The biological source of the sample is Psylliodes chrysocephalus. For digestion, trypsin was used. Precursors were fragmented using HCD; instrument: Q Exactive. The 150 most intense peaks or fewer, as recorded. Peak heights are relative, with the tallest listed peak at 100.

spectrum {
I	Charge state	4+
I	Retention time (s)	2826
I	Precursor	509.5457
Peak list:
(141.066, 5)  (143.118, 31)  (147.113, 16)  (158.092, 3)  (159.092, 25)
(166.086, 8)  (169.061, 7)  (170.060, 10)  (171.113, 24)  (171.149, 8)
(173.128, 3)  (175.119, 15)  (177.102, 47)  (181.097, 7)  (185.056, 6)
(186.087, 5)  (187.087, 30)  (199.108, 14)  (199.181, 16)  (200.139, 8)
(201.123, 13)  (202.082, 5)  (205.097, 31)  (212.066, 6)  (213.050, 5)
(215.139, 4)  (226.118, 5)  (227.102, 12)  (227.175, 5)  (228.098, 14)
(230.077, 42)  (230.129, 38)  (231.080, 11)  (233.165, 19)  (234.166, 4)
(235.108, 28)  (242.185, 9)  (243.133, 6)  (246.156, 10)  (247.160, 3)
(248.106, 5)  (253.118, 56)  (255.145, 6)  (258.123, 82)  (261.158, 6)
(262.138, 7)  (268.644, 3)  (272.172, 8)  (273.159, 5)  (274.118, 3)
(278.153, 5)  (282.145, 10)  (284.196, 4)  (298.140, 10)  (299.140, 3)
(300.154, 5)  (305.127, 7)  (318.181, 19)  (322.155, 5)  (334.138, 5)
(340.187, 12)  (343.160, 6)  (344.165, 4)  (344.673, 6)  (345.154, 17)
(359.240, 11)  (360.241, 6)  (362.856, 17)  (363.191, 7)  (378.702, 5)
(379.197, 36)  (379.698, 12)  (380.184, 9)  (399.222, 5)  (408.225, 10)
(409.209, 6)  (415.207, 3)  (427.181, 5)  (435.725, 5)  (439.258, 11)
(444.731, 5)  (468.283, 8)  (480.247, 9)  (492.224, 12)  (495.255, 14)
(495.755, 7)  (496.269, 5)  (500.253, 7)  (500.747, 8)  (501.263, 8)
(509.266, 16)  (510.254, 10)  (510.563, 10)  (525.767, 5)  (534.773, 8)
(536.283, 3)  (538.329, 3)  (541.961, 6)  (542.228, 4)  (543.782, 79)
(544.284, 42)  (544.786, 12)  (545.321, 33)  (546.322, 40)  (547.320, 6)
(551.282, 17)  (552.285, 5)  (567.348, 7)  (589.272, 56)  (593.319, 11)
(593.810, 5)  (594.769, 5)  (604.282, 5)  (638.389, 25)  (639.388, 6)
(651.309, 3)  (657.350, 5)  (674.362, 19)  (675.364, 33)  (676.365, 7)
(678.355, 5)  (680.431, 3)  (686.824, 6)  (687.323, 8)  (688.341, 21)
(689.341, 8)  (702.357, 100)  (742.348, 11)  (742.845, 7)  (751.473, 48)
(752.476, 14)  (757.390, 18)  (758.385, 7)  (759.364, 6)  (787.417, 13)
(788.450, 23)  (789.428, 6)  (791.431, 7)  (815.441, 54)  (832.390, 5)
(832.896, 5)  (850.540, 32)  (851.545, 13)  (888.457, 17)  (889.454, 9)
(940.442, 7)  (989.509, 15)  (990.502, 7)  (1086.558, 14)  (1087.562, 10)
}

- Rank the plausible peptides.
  {"GIIKPEIVVPTTVHAAFDK": 0.99}

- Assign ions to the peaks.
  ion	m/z
y1+	147.113
y2+	262.138
y3+	409.209
y4+	480.247
y5+	551.282
y6+	688.341
y6++	344.673
y7+	787.417
y8+	888.457
y8++	444.731
y9+	989.509
y9++	495.255
y10+	1086.558
y10++	543.782
y10+++	362.856
y11++	593.319
y15+++	541.961
b2+	171.113
b3+	284.196
b6+	638.389
b7+	751.473
b8+	850.540
y8-H2O++	435.725
y10-H2O++	534.773
a2+	143.118
internal PTT-H2O	282.145
internal PTT	300.154
internal AFD	334.138
internal PEI	340.187
internal VPTT	399.222
internal PEIV	439.258
internal IKPE	468.283
internal PTTVH	536.283
y10+++ isotope	363.191
y9++ isotope	495.755
y10++ isotope	544.284
y10++ 2nd isotope	544.786
y5+ isotope	552.285
b6+ isotope	639.388
y6+ isotope	689.341
b7+ isotope	752.476
b8+ isotope	851.545
y8+ isotope	889.454
y10+ isotope	1087.562
Another precursor seems to contribute: DNLEWLAR (2+, m/z 508.76): y1+ 175.119, b2+ 230.077, y2+ 246.156, b3+ 343.160, y3+ 359.240, y4+ 545.321, y5+ 674.362